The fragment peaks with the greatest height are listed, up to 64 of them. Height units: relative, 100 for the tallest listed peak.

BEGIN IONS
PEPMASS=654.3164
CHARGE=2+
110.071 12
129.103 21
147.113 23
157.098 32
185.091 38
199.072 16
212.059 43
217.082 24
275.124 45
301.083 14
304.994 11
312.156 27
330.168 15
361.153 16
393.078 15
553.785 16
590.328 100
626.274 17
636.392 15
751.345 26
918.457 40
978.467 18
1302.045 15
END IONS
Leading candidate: ESIVQQM(ox)QSNK, probability 0.90
Modified residues: oxidation on M7
Formula: C52H90N16O21S
Calculated monoisotopic mass: 1306.6187 Da
Protein: UDP-N-acetylenolpyruvoylglucosamine reductase (murB, P18579)
Location: 199-209
Precursor neutral mass: 1306.618 Da
Order not shown by the fragments: E1-S2, V4-Q5, Q6-N10
Explained peaks:
y1-H2O 129.103
y1 147.113
b2-H2O 199.072
b2 217.082
b3-H2O 312.156
b3 330.168
y6 751.345
y8 978.467

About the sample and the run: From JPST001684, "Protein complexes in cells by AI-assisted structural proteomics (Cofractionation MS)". The sample is from Bacillus subtilis subsp. subtilis str. 168. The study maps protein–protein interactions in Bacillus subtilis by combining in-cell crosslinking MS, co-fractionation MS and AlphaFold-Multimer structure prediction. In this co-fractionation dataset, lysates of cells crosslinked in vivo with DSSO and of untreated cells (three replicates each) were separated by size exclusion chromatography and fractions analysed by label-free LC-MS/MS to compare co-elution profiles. Recorded for this sample: strain: 168. The peptides result from digestion with trypsin. Which instrument? Q Exactive.